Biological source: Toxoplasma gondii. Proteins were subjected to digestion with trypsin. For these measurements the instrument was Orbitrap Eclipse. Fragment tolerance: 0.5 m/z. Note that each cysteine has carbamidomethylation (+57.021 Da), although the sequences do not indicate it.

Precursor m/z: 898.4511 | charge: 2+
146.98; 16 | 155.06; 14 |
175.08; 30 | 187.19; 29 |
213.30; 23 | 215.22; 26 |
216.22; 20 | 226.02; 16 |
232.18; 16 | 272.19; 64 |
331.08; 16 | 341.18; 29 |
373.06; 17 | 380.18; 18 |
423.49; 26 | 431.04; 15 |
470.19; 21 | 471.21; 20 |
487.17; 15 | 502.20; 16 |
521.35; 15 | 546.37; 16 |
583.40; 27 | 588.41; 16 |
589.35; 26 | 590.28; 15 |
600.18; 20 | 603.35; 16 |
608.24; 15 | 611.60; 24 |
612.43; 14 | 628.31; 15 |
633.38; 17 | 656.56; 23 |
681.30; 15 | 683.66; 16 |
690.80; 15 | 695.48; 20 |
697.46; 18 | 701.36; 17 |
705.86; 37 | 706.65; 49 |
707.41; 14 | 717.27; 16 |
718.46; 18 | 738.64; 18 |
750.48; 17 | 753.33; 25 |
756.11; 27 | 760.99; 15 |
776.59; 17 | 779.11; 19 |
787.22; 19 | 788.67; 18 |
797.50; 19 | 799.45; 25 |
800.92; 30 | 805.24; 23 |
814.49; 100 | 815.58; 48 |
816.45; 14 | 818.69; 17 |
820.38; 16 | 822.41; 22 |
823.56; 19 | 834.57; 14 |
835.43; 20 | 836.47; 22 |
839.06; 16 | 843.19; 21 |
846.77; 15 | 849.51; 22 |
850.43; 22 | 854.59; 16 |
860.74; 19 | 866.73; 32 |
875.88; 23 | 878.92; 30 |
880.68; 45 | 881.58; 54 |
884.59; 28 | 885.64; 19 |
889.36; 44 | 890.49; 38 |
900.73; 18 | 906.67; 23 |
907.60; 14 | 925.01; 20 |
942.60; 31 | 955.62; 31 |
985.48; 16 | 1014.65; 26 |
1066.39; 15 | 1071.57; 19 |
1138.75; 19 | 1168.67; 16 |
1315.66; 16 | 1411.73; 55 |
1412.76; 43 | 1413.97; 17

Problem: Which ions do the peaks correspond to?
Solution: 175.08 y1, 187.19 a2, 215.22 b2, 232.18 y2, 272.19 b3, 502.20 y5, 583.40 a6, 589.35 y6, 697.46 a7, 706.65 y13^2+, 814.49 y8, 815.58 y8 M+1, 836.47 b8-18, 854.59 b8, 889.36 precursor-18^2+, 942.60 y9, 1071.57 y10, 1411.73 y13, 1412.76 y13 M+1

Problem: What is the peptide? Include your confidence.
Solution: TLGLPENEQPQSAQAGR
ID confidence: 99%
Runners-up: -

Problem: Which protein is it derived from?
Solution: Eukaryotic translation initiation factor 2A (TGME49_204160, S8GDZ2), residues 943 to 959.

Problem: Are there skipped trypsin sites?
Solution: The peptide contains none.

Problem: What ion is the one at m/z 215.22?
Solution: What appears at m/z 215.22 is b2, namely the first 2 residues (TL), charge 1+.